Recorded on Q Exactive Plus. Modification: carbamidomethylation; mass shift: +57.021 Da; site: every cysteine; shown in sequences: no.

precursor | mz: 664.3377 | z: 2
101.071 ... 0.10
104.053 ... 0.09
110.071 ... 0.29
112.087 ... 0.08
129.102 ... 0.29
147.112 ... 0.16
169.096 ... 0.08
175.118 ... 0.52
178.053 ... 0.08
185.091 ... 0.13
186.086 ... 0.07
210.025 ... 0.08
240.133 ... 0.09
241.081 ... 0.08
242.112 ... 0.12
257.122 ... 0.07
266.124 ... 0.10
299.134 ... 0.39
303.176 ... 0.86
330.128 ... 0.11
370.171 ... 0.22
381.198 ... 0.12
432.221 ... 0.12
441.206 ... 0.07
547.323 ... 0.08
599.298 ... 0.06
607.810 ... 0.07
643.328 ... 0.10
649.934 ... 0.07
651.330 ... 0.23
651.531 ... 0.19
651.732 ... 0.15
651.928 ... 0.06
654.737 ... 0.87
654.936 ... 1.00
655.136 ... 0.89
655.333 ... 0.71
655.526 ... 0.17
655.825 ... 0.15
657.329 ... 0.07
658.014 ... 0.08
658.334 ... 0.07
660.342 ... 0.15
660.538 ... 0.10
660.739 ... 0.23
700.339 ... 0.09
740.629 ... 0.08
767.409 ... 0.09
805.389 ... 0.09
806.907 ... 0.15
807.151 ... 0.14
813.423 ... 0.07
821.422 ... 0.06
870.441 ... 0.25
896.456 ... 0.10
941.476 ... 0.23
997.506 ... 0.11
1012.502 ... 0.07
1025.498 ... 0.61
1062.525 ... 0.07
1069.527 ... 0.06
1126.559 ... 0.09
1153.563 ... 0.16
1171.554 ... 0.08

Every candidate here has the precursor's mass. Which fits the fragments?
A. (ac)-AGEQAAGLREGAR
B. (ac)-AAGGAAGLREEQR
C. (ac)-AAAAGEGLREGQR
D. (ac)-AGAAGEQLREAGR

B, which is (ac)-AAGGAAGLREEQR.

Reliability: very strong, 99%
Peak assignments: 101.071 -> imm. Q, 112.087 -> imm. R-NH3, 175.118 -> y1, 185.091 -> b2, 186.086 -> int AGG, 242.112 -> b3, 257.122 -> int AGGA, 299.134 -> b4, 303.176 -> y2, 370.171 -> b5, 432.221 -> y3, 441.206 -> b6, 599.298 -> y12-NH3^2, 607.810 -> y12^2, 655.333 -> p-H2O^2, 655.825 -> p-NH3^2, 700.339 -> y5-NH3, 767.409 -> b9, 813.423 -> y6-NH3, 870.441 -> y7-NH3, 896.456 -> b10, 941.476 -> y8-NH3, 997.506 -> a11, 1025.498 -> b11, 1069.527 -> y10-NH3, 1126.559 -> y11-NH3, 1153.563 -> b12